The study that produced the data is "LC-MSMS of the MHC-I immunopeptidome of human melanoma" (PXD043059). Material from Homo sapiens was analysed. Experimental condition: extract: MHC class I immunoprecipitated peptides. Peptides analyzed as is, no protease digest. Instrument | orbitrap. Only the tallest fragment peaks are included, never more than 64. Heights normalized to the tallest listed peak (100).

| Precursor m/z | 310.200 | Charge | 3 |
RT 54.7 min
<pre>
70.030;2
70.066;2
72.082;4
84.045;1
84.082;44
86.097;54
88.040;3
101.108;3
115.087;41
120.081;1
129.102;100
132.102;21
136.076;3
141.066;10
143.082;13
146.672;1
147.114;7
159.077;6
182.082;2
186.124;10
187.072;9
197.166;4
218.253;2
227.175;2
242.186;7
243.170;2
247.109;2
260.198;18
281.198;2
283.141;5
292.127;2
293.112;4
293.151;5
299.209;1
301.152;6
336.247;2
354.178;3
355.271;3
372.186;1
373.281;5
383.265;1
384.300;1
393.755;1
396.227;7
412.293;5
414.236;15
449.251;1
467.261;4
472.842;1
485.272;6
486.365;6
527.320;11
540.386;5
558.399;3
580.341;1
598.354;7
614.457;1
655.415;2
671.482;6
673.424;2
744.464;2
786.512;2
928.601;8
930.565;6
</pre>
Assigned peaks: imm. K-NH3 at 84.082; imm. L/I at 86.097; imm. D at 88.040; imm. K at 101.108; a2+ at 115.087; y1+ at 132.102; b2+ at 143.082; y2-H2O+ at 242.186; y2-NH3+ at 243.170; y2+ at 260.198; GKL internal at 299.209; DGK internal at 301.152; y6++ at 336.247; y3-H2O+ at 355.271; ADGK internal at 372.186; y3+ at 373.281; y7++ at 393.755; GKLL internal at 412.293; DGKL internal at 414.236; y4+ at 486.365; y5+ at 614.457; y6+ at 671.482; y7+ at 786.512
Sequences that fit:
* AADGKLLKL	99%
Formula: C42H77N11O12 | Bonds covered: 7 of 8 | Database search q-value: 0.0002 | From protein: Ubiquitin carboxyl-terminal hydrolase 4 (USP4, Q13107) | Location: 724-732 | Taxon: Homo sapiens | Measured neutral mass: 927.578 Da | Residues the ladder does not order: none